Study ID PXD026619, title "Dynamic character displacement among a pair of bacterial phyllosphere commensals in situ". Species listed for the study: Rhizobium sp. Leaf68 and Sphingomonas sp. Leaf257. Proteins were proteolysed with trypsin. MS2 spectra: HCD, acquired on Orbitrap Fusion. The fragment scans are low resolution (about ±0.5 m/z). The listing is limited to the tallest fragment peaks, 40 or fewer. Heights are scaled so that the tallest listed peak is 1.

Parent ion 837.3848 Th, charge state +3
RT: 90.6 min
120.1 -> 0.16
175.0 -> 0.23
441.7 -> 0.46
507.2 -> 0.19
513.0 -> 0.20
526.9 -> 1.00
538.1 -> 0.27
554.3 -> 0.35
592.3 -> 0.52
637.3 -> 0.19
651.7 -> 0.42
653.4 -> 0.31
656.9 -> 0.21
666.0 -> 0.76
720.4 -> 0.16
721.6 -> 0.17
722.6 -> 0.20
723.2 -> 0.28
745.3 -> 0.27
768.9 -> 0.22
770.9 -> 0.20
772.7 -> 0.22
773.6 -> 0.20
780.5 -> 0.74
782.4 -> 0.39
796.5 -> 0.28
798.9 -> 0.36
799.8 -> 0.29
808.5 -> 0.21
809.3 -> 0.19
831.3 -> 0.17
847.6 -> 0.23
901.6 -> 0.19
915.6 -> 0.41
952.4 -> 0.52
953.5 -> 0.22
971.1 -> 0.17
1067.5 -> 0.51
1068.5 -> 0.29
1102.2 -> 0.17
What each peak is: 175.0 [y1+ +R], 538.1 [y4+ +AYE], 653.4 [y5+ +D], 782.4 [y6+ +E], 952.4 [y8+ +GL], 1067.5 [y9+ +D], 798.9 [y13++], 1102.2 [y18++], 637.3 [b6+], 915.6 [b8+ +YD], 526.9 [b9++ +H], 592.3 [b10++ +M], 666.0 [b11++ +F], 722.6 [b12++ +L], 808.5 [b14++ +DG], 656.9 [b11-H2O++], 770.9 [b13-H2O++], 831.3 [precursor-H2O+++], 120.1 [imm F], 953.5 [y8+ isotope], 1068.5 [y9+ isotope]
First choice: IGHDTLYDHMFLDGLEDAYER
P(correct): 99%
Lower-ranked matches: none in contention
PTMs: none
Elemental formula: C111H160N28O37S
Precursor error: +4.2 ppm
Explained intensity: 58%
Bonds covered: 13 of 20
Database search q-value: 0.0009
Observed mass: 2509.133 Da
Order taken from the database: I1-H3, D4-L6, Y7-D8, A18-E20